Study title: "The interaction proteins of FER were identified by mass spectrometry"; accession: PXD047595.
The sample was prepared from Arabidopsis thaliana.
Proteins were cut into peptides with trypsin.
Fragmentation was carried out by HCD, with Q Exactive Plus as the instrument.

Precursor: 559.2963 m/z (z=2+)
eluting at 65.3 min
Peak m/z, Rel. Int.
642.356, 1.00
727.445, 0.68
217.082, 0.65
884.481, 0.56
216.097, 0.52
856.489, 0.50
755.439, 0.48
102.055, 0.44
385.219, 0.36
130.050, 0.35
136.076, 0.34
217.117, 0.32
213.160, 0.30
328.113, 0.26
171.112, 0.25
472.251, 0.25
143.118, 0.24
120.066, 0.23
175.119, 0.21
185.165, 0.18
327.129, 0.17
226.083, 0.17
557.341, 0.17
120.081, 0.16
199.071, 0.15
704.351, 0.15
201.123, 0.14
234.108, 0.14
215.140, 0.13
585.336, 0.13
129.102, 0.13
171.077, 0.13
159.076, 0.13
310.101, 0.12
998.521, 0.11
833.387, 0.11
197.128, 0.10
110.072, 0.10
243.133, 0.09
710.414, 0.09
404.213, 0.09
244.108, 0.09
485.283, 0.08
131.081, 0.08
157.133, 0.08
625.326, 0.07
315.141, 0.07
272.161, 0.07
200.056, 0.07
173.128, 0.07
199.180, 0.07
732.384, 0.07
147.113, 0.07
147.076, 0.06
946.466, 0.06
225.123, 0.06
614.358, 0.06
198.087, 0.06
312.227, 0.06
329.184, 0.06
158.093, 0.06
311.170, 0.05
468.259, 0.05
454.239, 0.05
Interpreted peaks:
* 120.066 = y1 +T
* 234.108 = y2 +N
* 385.219 = b3 +RLD
* 472.251 = b4 +S
* 585.336 = b5 +I
* 642.356 = b6 +G
* 755.439 = b7 +L
* 884.481 = b8 +E
* 998.521 = b9 +N
* 102.055 = y1-H2O
* 216.097 = y2-H2O
* 217.082 = y2-NH3
* 454.239 = b4-H2O
* 625.326 = b6-NH3
* 557.341 = a5
* 614.358 = a6
* 727.445 = a7
* 856.489 = a8
* 143.118 = internal IG-CO
* 171.112 = internal IG
* 173.128 = internal SI-CO
* 201.123 = internal SI
* 215.140 = internal LE-CO
* 225.123 = internal LE-H2O
* 243.133 = internal LE
Best match: RLDSIGLENT
Chance of being right: 0.99
Elemental formula: C46H80N14O18; Share of listed intensity explained: 60%; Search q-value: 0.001; Cleavage: one end was not made by the enzyme; Residues the ladder does not order: R1-D3